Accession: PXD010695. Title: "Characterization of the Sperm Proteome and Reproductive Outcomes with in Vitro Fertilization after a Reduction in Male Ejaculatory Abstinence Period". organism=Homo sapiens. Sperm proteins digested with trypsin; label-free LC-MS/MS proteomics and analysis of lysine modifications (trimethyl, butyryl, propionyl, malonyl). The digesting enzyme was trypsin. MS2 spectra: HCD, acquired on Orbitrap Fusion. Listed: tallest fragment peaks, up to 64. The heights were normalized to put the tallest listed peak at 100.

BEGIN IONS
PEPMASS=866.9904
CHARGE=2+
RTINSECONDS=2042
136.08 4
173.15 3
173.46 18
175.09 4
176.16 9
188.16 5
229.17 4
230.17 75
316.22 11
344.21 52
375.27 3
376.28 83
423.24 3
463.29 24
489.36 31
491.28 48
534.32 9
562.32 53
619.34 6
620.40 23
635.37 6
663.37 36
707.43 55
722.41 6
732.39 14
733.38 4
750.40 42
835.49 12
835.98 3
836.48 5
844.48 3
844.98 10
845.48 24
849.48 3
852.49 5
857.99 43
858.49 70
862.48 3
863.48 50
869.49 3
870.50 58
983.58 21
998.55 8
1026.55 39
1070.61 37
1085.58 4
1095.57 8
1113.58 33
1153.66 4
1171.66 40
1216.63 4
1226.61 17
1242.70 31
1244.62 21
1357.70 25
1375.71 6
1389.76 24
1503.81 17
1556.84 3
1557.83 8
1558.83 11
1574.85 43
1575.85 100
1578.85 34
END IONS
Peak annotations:
m/z 376.28: y1+ +K(tmt)
m/z 489.36: y2+ +I
m/z 620.40: y3+ +M
m/z 707.43: y4+ +S
m/z 870.50: y5+ +Y
m/z 983.58: y6+ +L
m/z 1070.61: y7+ +S
m/z 1171.66: y8+ +T
m/z 1242.70: y9+ +A
m/z 1389.76: y10+ +F
m/z 344.21: b1+ +(tmt)-N
m/z 491.28: b2+ +F
m/z 562.32: b3+ +A
m/z 663.37: b4+ +T
m/z 750.40: b5+ +S
m/z 863.48: b6+ +L
m/z 1026.55: b7+ +Y
m/z 1113.58: b8+ +S
m/z 1244.62: b9+ +M
m/z 1357.70: b10+ +I
m/z 852.49: y5-H2O+
m/z 1153.66: y8-H2O+
m/z 732.39: b5-H2O+
m/z 845.48: b6-H2O+
m/z 1095.57: b8-H2O+
m/z 1226.61: b9-H2O+
m/z 316.22: a1+
m/z 463.29: a2+
m/z 534.32: a3+
m/z 635.37: a4+
m/z 722.41: a5+
m/z 835.49: a6+
m/z 998.55: a7+
m/z 1085.58: a8+
m/z 1216.63: a9+
m/z 857.99: precursor-H2O++
m/z 136.08: Y immonium
m/z 230.17: intact tag
Peptide: (tmt)-NFATSLYSMIK(tmt)
Assignment confidence: 99%
Modified residues: a TMT 6/10/11-plex tag on the N-terminus and a TMT 6/10/11-plex tag on K11 | Molecular formula: C74[13C]8H131N15[15N]2O21S | Precursor error: +1.6 ppm | Intensity explained: 74% | Bond coverage: 10 of 10 | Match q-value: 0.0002 | Organism: Homo sapiens | Measured neutral mass: 1731.966 Da | Residues whose order the peaks leave open: none